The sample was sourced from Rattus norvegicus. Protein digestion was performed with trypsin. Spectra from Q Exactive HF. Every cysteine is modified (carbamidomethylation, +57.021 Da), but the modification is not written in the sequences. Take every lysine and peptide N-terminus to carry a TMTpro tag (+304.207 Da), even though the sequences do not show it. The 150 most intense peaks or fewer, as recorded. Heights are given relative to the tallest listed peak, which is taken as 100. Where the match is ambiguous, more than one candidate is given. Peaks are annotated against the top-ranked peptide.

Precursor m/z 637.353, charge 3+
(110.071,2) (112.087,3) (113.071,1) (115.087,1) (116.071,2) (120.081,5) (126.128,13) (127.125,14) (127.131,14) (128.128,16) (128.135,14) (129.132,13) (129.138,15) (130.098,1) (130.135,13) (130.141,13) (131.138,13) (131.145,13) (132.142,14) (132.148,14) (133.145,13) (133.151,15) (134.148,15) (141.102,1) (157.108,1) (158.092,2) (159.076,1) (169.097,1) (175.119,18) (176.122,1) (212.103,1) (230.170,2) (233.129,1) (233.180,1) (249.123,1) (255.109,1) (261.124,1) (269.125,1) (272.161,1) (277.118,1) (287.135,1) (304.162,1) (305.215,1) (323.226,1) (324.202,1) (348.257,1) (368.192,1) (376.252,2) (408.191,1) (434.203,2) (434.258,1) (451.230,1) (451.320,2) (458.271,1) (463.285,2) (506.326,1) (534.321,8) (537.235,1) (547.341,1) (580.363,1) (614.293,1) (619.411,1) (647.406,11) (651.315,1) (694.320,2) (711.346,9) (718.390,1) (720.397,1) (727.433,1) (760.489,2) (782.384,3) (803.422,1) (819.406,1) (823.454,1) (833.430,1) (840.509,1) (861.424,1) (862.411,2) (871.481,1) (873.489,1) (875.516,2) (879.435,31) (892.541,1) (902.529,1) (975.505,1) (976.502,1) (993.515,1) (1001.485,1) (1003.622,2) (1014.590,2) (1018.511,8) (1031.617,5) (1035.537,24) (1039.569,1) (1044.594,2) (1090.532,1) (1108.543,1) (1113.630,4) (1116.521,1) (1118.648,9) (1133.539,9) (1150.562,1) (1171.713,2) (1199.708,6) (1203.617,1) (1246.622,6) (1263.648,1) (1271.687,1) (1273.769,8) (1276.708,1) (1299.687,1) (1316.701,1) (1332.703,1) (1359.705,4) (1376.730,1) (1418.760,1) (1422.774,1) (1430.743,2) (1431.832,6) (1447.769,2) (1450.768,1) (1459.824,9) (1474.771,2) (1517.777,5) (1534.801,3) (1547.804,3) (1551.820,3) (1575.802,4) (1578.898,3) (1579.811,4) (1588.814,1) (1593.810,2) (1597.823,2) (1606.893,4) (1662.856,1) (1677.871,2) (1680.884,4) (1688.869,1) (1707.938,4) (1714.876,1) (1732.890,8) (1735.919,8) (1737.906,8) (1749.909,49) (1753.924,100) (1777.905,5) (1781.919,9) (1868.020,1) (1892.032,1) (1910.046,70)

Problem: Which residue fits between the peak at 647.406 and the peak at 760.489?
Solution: Peak-to-peak difference 113.083; matches leucine or isoleucine (L/I), residue mass 113.084.

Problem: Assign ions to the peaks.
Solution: 1910.046: precursor, 879.435: y7, 1035.537: y8, 175.119: y1, 128.128: tag reporter, 129.138: tag reporter, 134.148: tag reporter, 133.151: tag reporter, 132.148: tag reporter, 127.125: tag reporter, 128.135: tag reporter, 132.142: tag reporter, 127.131: tag reporter, 130.141: tag reporter, 126.128: tag reporter, 130.135: tag reporter, 131.145: tag reporter, 133.145: tag reporter, 131.138: tag reporter, 129.132: tag reporter, 647.406: b4, 1133.539: y9-17, 711.346: y5, 1459.824: b11, 1018.511: y8-17, 534.321: b3, 1199.708: b9, 1431.832: a11, 1246.622: y10-17, 120.081: imm(F), 1517.777: y13-17, 1031.617: b7, 1606.893: b12, 1359.705: y11-17, 1578.898: a12, 782.384: y6, 112.087: imm(R-17), 1534.801: y13, 694.320: y5-17, 875.516: b6, 1003.622: a7, 1430.743: y12-17, 1014.590: b7-17, 463.285: b2, 760.489: b5, 158.092: y1-17, 1447.769: y12, 376.252: b1, 862.411: y7-17, 434.203: y3-17, 1171.713: a9, 1150.562: y9, 861.424: y7-18, 305.215: tag ion, 304.162: y2, 157.108: y1-18, 451.230: y3, 287.135: y2-17, 1263.648: y10, 1376.730: y11, 176.122: y1 isotope, 537.235: internal-PYFE, 619.411: a4, 614.293: y4, 506.326: a3, 348.257: a1, 272.161: internal-SAL, 408.191: internal-PYF

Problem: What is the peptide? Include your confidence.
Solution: ASALIDRPAPYFER (firm)

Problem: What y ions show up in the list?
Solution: y1, y2, y3, y4, y5, y6, y7, y8, y9, y10, y11, y12 and y13.

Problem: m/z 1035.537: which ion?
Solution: The ion observed at m/z 1035.537 is y8. It represents the last 8 residues (RPAPYFER), charge 1+.